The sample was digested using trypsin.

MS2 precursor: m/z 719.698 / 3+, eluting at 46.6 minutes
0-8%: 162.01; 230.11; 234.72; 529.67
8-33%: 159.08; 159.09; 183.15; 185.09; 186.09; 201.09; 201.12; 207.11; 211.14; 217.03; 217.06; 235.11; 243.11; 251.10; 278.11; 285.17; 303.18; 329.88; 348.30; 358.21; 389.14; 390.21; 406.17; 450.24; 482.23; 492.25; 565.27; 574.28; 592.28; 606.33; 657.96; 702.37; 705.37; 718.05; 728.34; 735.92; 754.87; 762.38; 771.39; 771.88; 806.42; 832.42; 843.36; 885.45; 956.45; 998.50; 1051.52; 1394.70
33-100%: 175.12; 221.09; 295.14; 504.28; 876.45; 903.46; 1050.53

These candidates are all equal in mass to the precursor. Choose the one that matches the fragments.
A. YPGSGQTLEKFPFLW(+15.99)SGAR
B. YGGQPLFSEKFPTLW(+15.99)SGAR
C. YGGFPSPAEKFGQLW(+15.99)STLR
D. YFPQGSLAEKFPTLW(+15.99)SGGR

YGGQPLFSEKFPTLW(+15.99)SGAR, option B. b and y ions matched to peaks: 6 for A, 15 for B, 3 for C and 1 for D.

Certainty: 0.90
Peak assignments:
y1 175.12
y3 303.18
y4 390.21
y5 592.28
y6 705.37
y7 806.42
y8 903.46
y9 1050.53
y12 1394.70
y13²⁺ 771.39
y15²⁺ 876.45
b2 221.09
b3 278.11
b4 406.17
b17²⁺ 956.45
y3-H2O 285.17
y5-H2O 574.28
y8-H2O 885.45
y13-H2O²⁺ 762.38
b4-NH3 389.14
int(PL-CO) 183.15
int(GQ) 186.09
int(FS-CO) 207.11
int(PL) 211.14
int(FS) 235.11
int(GGQ) 243.11
int(PLF) 358.21
int(FSEK) 492.25
immonium W 159.09